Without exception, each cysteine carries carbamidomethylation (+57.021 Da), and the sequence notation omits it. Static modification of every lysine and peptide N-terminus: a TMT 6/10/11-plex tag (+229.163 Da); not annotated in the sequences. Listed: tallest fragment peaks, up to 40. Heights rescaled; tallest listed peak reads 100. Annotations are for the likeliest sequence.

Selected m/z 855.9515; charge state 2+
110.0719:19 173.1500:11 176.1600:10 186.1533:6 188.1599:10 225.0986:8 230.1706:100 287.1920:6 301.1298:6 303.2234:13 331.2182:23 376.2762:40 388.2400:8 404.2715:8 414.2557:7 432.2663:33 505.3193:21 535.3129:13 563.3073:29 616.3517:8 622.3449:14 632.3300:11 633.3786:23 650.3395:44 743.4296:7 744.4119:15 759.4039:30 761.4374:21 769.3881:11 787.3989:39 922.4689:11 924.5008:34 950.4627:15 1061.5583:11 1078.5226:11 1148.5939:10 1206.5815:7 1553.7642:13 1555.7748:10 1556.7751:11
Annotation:
* 110.0719 = immonium H
* 225.0986 = internal SH
* 230.1706 = whole tag
* 301.1298 = internal HY
* 303.2234 = a1
* 331.2182 = b1
* 376.2762 = y1
* 404.2715 = a2
* 414.2557 = b2-H2O
* 432.2663 = b2
* 505.3193 = y2
* 535.3129 = a3
* 563.3073 = b3
* 616.3517 = y3-NH3
* 622.3449 = a4
* 632.3300 = b4-H2O
* 633.3786 = y3
* 650.3395 = b4
* 743.4296 = y4-H2O
* 744.4119 = y4-NH3
* 759.4039 = a5
* 761.4374 = y4
* 769.3881 = b5-H2O
* 787.3989 = b5
* 922.4689 = a6
* 924.5008 = y5
* 950.4627 = b6
* 1061.5583 = y6
* 1078.5226 = b7
* 1148.5939 = y7
* 1206.5815 = b8
Assignment: TTMSHYQQEK (confidence 99%)
PTMs: only the fixed ones; Elemental formula: C68[13C]8H121N17[15N]2O23S; Monoisotopic mass: 1709.8813 Da; Matched intensity: 88%; Backbone bonds with an ion: 9 of 9; Protein match: Myomesin-1 (Myom1, Q62234); Protein positions: 24-33; Species: Mus musculus; Order not fixed by the main ion series: none

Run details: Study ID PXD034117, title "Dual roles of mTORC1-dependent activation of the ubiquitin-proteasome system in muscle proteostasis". organism=Mus musculus. Proteomics of mouse muscle with chronic mTORC1 stimulation through muscle-specific Tsc1 deletion, with or without PKB/Akt stimulation, compared with controls. The study tests how mTORC1 drives ubiquitin-proteasome system stimulation and muscle atrophy. Sample conditions: material: skeletal muscle. Proteins were digested with trypsin. Instrument | Q Exactive HF.